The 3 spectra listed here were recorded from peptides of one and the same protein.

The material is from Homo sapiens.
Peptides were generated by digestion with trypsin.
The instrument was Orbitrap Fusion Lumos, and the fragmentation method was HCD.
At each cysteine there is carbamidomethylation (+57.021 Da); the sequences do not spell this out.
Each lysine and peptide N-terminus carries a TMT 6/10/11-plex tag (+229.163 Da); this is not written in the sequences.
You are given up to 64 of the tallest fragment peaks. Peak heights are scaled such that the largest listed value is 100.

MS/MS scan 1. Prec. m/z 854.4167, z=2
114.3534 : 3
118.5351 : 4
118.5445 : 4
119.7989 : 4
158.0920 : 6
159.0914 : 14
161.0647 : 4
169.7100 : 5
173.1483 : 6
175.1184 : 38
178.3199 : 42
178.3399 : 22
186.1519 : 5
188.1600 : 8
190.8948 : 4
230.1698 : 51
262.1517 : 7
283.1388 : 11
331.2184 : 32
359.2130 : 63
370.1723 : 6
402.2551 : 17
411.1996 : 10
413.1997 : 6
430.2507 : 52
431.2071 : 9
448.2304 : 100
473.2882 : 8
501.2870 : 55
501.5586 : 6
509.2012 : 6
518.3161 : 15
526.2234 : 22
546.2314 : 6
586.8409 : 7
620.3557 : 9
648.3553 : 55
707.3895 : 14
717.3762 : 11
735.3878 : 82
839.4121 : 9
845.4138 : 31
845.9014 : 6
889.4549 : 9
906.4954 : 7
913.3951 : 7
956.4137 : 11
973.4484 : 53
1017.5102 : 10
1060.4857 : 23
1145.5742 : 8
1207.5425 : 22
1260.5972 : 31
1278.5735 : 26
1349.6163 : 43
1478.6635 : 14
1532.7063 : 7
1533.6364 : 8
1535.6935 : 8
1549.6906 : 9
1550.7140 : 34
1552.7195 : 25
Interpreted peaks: y1 +R (175.1184), y2 +S (262.1517), y3 +W (448.2304), y8 (973.4484), y9 +S (1060.4857), y10 +F (1207.5425), y11 +A (1278.5735), y12 +A (1349.6163), b1 +E (359.2130), b2 +A (430.2507), b3 +A (501.2870), b4 +F (648.3553), b5 +S (735.3878), b7 +PG (889.4549), b8 +Q (1017.5102), b9 +Q (1145.5742), b10 +D (1260.5972), y1-NH3 (158.0920), y3-NH3 (431.2071), y4-NH3 (546.2314), y8-NH3 (956.4137), b5-H2O (717.3762), a1 (331.2184), a2 (402.2551), a3 (473.2882), a4 (620.3557), a5 (707.3895), prec-H2O²⁺ (845.4138), prec-NH3²⁺ (845.9014), int(PGQ) (283.1388), int(SPGQ) (370.1723), int(PGQQ) (411.1996), int(PGQQD) (526.2234), imm(W) (159.0914), intact tag (230.1698)
Interpretation: EAAFSPGQQDWSR - very strong

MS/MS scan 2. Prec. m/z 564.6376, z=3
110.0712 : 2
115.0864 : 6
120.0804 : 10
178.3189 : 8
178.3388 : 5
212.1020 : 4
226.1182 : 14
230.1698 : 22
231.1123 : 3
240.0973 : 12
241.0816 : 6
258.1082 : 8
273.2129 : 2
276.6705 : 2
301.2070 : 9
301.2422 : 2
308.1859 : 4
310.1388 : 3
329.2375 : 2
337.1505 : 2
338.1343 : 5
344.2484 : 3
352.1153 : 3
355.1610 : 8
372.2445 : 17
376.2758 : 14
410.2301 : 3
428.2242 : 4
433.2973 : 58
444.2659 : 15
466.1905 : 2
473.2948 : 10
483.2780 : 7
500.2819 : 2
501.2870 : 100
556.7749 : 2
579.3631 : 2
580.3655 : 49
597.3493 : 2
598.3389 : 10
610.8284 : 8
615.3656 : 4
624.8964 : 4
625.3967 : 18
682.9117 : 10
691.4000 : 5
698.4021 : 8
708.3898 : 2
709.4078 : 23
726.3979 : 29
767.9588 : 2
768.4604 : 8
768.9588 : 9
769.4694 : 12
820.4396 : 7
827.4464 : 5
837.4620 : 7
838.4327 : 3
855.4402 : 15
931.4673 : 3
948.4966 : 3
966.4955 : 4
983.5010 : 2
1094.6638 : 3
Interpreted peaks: y1 +K (376.2758), y2 +G (433.2973), y3 +F (580.3655), y4 +E (709.4078), y5 +Q (837.4620), b1 +A (301.2070), b2 +A (372.2445), b3 +E (501.2870), b4 +P (598.3389), b5 +Q (726.3979), b6 +E (855.4402), b7 +Q (983.5010), y4-H2O (691.4000), y5-NH3 (820.4396), y5-H2O²⁺ (410.2301), y6-H2O (948.4966), b3-H2O (483.2780), b5-H2O (708.3898), a1 (273.2129), a2 (344.2484), a3 (473.2948), a5 (698.4021), a6 (827.4464), int(PQ) (226.1182), int(QE-H2O) (240.0973), int(QE) (258.1082), int(EPQ-H2O) (337.1505), int(EPQ) (355.1610), imm(F) (120.0804), intact tag (230.1698)
Interpretation: AAEPQEQEFGK - very strong

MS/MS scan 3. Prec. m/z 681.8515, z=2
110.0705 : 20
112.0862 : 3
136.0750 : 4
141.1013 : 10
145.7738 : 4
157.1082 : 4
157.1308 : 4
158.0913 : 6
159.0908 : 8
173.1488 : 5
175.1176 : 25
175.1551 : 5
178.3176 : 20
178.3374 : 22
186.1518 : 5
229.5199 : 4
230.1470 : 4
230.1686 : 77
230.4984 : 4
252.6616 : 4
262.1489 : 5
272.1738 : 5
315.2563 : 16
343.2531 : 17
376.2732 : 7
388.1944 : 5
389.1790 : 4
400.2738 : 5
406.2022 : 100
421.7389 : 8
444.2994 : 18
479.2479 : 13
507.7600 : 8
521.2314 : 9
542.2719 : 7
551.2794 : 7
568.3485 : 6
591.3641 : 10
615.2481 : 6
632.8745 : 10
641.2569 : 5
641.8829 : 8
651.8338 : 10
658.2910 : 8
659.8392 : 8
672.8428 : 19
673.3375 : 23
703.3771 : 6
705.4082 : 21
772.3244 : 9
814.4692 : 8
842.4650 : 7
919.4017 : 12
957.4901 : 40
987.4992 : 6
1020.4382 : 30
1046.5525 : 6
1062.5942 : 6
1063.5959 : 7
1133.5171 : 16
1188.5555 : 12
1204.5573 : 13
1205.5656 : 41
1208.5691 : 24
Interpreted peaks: y1 +R (175.1176), y2 +S (262.1489), y4 +GS (406.2022), y5 +D (521.2314), y6 +H (658.2910), y7 +N (772.3244), y8 +F (919.4017), y9 +T (1020.4382), b1 +L (343.2531), b2 +T (444.2994), b3 +F (591.3641), b4 +N (705.4082), b5 +H (842.4650), b5²⁺ (421.7389), b6 +D (957.4901), b6²⁺ (479.2479), b7²⁺ +G (507.7600), b8²⁺ +S (551.2794), b9 +S (1188.5555), y1-H2O (157.1082), y1-NH3 (158.0913), y4-H2O (388.1944), y4-NH3 (389.1790), y6-NH3 (641.2569), b8-H2O²⁺ (542.2719), a1 (315.2563), a5 (814.4692), prec-H2O²⁺ (672.8428), prec-NH3²⁺ (673.3375), imm(H) (110.0705), imm(R-NH3) (112.0862), intact tag (230.1686)
Interpretation: LTFNHDGSSR - very strong

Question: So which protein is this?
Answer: 182 kDa tankyrase-1-binding protein (TNKS1BP1, Q9C0C2).